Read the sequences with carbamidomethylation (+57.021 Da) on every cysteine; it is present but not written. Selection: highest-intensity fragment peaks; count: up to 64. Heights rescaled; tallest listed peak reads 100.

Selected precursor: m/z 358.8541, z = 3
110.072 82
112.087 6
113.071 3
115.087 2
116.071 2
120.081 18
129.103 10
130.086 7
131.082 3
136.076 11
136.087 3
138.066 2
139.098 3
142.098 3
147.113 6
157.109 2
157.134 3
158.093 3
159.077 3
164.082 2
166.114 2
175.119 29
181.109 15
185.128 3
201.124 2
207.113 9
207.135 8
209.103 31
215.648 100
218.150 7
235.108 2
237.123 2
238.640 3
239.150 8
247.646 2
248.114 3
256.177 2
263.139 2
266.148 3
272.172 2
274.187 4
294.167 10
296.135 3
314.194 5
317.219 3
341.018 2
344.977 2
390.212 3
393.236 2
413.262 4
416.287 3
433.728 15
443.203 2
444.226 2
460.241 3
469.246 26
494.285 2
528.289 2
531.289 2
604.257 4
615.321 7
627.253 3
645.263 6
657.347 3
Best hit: HASFSDVRR (0.99)
PTMs: none | Calculated mass: 1073.5366 Da | Matched intensity: 74% | Cleavages seen: 7 of 8 | Order not shown by the fragments: S5-D6
Assigned peaks:
immonium H 110.072
immonium R-NH3 112.087
immonium F 120.081
internal-AS-CO 131.082
y1-H2O 157.109
y1-NH3 158.093
internal-AS 159.077
y2++ 166.114
y1 175.119
a2 181.109
internal-SF-CO 207.113
y3-NH3++ 207.135
b2 209.103
y3++ 215.648
internal-SF 235.108
internal-VR 256.177
b3 296.135
y2-NH3 314.194
y6++ 390.212
y3-NH3 413.262
y7++ 433.728
b4 443.203
y8-H2O++ 460.241
y8++ 469.246
y4-NH3 528.289
y5-NH3 615.321
b6-H2O 627.253
b6 645.263

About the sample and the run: The sample derives from Homo sapiens. Conditions of this sample: strain: HEK293; material: cells; method: SILAC labelling; fraction: 13. The proteins were cleaved with trypsin. Fragmentation: HCD.